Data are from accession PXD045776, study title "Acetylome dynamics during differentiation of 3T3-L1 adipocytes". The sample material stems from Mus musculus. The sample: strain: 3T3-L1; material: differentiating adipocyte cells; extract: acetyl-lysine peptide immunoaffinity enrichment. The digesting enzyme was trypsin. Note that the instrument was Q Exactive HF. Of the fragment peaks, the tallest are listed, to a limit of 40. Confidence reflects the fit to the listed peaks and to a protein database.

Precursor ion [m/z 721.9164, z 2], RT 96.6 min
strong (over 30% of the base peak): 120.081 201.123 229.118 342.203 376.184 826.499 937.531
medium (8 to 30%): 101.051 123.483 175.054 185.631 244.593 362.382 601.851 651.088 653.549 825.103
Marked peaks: 826.499 = y(7) | 229.118 = b(2) | 342.203 = b(3) | 937.531 = y(8)-NH3 | 201.123 = a(2) | 120.081 = imm. F
Assignment: DLLFQPVAELK[Acetyl]K
Reliability: medium, 75%
Close rivals: DLLFQPVAELKK[Acetyl] [very low, 10%]
Localization is not certain.
From protein: ATP-dependent 6-phosphofructokinase, platelet type (Pfkp, Q9WUA3)
Residues: 725-736
Measured neutral mass: 1441.818 Da